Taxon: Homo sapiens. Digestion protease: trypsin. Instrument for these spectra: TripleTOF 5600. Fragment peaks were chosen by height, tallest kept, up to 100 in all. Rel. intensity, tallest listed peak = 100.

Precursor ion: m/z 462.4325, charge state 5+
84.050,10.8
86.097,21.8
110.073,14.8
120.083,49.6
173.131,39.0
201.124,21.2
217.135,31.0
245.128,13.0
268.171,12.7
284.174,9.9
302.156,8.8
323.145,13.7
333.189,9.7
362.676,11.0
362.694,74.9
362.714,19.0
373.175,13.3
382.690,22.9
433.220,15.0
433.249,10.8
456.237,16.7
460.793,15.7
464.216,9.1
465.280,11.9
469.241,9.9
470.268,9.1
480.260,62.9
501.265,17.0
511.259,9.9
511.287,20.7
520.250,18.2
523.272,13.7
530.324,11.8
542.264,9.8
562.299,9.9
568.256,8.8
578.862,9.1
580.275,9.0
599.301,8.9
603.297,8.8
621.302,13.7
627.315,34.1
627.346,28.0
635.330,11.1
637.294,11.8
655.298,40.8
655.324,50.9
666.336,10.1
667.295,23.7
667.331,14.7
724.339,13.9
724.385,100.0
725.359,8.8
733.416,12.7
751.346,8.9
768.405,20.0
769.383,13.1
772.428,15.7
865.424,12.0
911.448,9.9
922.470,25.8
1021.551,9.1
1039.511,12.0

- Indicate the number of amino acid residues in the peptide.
  Number of residues: 23.

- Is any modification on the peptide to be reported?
  No, nothing to report.

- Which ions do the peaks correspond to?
  284.174 is y2 +HK; 655.324 is y7; 768.405 is y8 +L; 922.470 is y10 +GP; 1021.551 is y11 +V; 511.287 is y11 2+; 635.330 is y13 2+ +FT; 323.145 is b3 +GQH; 523.272 is b5 +VT; 580.275 is b6 +G; 667.331 is b7 +S; 382.690 is b8 2+ +P; 911.448 is b9 +F; 1039.511 is b10 +Q; 520.250 is b10 2+; 637.294 is y7-H2O; 511.259 is b10-H2O 2+; 86.097 is immonium L/I; 110.073 is immonium H; 120.083 is immonium F

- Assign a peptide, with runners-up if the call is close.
  GQHVTGSPFQFTVGPLGEGGAHK, confident, 99%

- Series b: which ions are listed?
  b3, b5, b6, b7, b8, b9 and b10.

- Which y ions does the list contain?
  y2, y7, y8, y10, y11 and y13.

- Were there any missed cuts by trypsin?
  None present.

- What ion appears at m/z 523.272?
  It is b5 at m/z 523.272: the first 5 residues (GQHVT), charge 1+.